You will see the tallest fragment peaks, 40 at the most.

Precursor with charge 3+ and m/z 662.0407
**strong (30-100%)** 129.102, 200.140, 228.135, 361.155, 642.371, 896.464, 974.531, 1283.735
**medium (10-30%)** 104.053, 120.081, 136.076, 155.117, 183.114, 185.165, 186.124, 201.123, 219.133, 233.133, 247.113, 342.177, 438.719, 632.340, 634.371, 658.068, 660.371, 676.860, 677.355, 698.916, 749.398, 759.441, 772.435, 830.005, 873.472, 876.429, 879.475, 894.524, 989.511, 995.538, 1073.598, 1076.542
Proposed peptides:
1. NINVM[Oxidation]IPLVTNVDEIRK (confidence 99%)
Modified residues: oxidation on M5
Formula: C86H150N24O27S
Calculated monoisotopic mass: 1983.0823 Da
Precursor mass error: +9.0 ppm
Bond coverage: 10 of 16
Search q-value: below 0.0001
Protein: Phosphoenolpyruvate synthase (ppsA, Q6LY97)
Location: 596-612
Species: Methanococcus maripaludis
Residues whose order the peaks leave open: N1-I2, P7-L8, D13-K17
Peak identities: 200.140 [a_2] | 1283.735 [y_11] | 129.102 [y_1-H2O] | 642.371 [y_11++] | 361.155 [NVM[Oxidation] internal] | 228.135 [b_2] | 974.531 [y_8] | 183.114 [VT-H2O internal] | 660.371 [y_5] | 873.472 [y_7] | 342.177 [b_3] | 698.916 [y_12++] | 1073.598 [y_9] | 104.053 [imm M] | 201.123 [VT internal] | 759.441 [y_6] | 247.113 [VM[Oxidation] internal] | 772.435 [y_13++]

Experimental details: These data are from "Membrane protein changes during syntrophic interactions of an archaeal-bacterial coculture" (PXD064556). Organisms in this study: Nitratidesulfovibrio vulgaris str. Hildenborough and Methanococcus maripaludis S2. Sample conditions: treatment: monoculture; material: whole cells; medium: CCMA medium, anaerobic, 37 °C; time: stationary phase. Digested with trypsin. Mass spectrometer: Orbitrap Exploris 480. Fragmentation method: HCD.